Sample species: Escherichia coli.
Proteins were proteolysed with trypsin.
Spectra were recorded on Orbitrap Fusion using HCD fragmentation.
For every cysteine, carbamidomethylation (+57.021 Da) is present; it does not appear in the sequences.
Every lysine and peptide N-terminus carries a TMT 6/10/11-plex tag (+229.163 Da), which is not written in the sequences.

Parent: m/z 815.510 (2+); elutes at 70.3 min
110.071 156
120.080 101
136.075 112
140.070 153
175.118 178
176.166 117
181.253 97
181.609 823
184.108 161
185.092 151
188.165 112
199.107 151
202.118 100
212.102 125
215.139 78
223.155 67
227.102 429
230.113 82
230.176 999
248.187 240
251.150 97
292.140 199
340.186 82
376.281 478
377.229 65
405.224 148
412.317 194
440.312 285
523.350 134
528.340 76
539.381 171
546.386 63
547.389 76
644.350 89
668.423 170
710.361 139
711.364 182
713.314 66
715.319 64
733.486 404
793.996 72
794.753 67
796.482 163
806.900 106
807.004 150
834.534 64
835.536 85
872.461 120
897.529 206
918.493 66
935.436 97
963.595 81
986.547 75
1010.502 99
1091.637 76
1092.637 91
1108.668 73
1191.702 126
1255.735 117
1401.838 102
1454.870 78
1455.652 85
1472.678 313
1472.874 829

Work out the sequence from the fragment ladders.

Precursor m/z 815.510, charge 2+, neutral mass 1629.005 Da.

The y series goes from the C-terminus, and its starting value is water plus a proton (19.018):
y1 376.281: +357.263 = K(+229.16)
y2 523.350: +147.069 = F
y4 733.486: +210.136 = possibly L/I + P (order not shown)
y5 834.534: +101.048 = T
y7 1091.637: +257.103 = possibly A + W, or C(+57.02) + P, or E + Q (order not shown)
Final y -> MH+: 538.38 = a stretch that the mass alone does not identify

Stepping through the b ions from the N-terminus, beginning from a proton (1.007):
b2 440.312: +439.305 = possibly L/I + P, after taking off the terminal +229.16 (order not shown)
b3 539.381: +99.069 = V
b4 668.423: +129.042 = E
b5 796.482: +128.059 = Q
b6 897.529: +101.047 = T

What the steps support is {439.305}VEQT{210.136}FK; they leave the rest open.

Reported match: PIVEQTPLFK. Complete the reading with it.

- [+229.1629]-PI: calculated 439.300, observed 439.305
- PL: calculated 210.137, observed 210.136
The peptide's calculated mass is 1628.991 Da.

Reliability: firm
Ions assigned:
- 376.28: y1
- 523.35: y2
- 733.49: y4
- 834.53: y5
- 1091.64: y7
- 440.31: b2
- 539.38: b3
- 668.42: b4
- 796.48: b5
- 897.53: b6
- 412.32: a2
- 807.00: precursor-NH3(2+)
- 120.08: F immonium
- 1092.64: y7+i